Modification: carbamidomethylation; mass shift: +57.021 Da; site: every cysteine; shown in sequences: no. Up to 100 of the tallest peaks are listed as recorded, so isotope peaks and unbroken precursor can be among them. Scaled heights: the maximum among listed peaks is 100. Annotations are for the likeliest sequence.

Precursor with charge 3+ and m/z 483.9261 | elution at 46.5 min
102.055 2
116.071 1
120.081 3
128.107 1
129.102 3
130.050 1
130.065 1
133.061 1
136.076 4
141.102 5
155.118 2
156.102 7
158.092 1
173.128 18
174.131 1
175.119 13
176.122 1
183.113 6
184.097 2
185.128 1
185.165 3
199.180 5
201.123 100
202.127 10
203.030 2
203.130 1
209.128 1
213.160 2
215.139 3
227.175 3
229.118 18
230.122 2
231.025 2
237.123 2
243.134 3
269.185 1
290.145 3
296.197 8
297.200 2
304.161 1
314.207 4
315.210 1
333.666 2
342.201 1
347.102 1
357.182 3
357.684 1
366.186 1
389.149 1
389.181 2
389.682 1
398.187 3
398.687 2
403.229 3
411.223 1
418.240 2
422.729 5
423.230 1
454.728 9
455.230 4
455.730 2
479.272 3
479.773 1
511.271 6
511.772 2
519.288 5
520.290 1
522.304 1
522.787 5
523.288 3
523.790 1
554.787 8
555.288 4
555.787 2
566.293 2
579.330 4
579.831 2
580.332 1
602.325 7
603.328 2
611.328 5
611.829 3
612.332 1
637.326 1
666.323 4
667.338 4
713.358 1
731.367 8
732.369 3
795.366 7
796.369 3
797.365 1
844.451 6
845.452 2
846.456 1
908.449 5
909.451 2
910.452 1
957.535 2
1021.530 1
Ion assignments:
| m/z | ion |
|---|---|
| 175.119 | y1 |
| 290.145 | y2 |
| 418.240 | y3 |
| 519.288 | y4 |
| 666.323 | y5 |
| 333.666 | y5++ |
| 795.366 | y6 |
| 398.187 | y6++ |
| 908.449 | y7 |
| 454.728 | y7++ |
| 1021.530 | y8 |
| 511.271 | y8++ |
| 554.787 | y9++ |
| 611.328 | y10++ |
| 229.118 | b2 |
| 342.201 | b3 |
| 158.092 | y1-NH3 |
| 731.367 | y6-CH4SO |
| 366.186 | y6-CH4SO++ |
| 389.181 | y6-H2O++ |
| 844.451 | y7-CH4SO |
| 422.729 | y7-CH4SO++ |
| 957.535 | y8-CH4SO |
| 479.272 | y8-CH4SO++ |
| 522.787 | y9-CH4SO++ |
| 579.330 | y10-CH4SO++ |
| 602.325 | y10-H2O++ |
| 411.223 | b4-H2O |
| 201.123 | a2 |
| 314.207 | a3 |
| 199.180 | internal-IL-CO |
| 215.139 | internal-LE-CO |
| 227.175 | internal-IL |
| 243.134 | internal-LE |
| 102.055 | immonium E |
| 176.122 | y1 13C |
| 202.127 | a2 13C |
| 203.130 | a2 13C2 |
| 230.122 | b2 13C |
| 315.210 | a3 13C |
| 389.682 | y6-H2O++ 13C |
| 398.687 | y6++ 13C |
| 423.230 | y7-CH4SO++ 13C |
| 455.230 | y7++ 13C |
| 455.730 | y7++ 13C2 |
| 479.773 | y8-CH4SO++ 13C |
| 511.772 | y8++ 13C |
| 520.290 | y4 13C |
| 523.288 | y9-CH4SO++ 13C |
| 523.790 | y9-CH4SO++ 13C2 |
| 555.288 | y9++ 13C |
| 555.787 | y9++ 13C2 |
| 579.831 | y10-CH4SO++ 13C |
| 580.332 | y10-CH4SO++ 13C2 |
| 611.829 | y10++ 13C |
| 612.332 | y10++ 13C2 |
| 732.369 | y6-CH4SO 13C |
| 796.369 | y6 13C |
| 797.365 | y6 13C2 |
| 845.452 | y7-CH4SO 13C |
| 846.456 | y7-CH4SO 13C2 |
| 909.451 | y7 13C |
| 910.452 | y7 13C2 |
Top hit: DILSLLEM[Oxidation]TKDR
Confidence: 0.99
Alternative assignments: none in contention
Modifications: oxidation on M8
Elemental formula: C61H108N16O22S
Calculated mass: 1448.7545 Da
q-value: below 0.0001
Protein match: Histidinol-phosphate aminotransferase (hisC, B6EJ89)
Taxon: Aliivibrio salmonicida
Measured neutral mass: 1448.756 Da
Residues the ladder does not order: D1-I2

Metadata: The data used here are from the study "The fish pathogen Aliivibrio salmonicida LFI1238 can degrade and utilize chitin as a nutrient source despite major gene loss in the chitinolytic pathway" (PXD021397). The biological material was derived from Aliivibrio salmonicida LFI1238. The proteins underwent trypsin digestion. Acquisition: HCD on Q Exactive.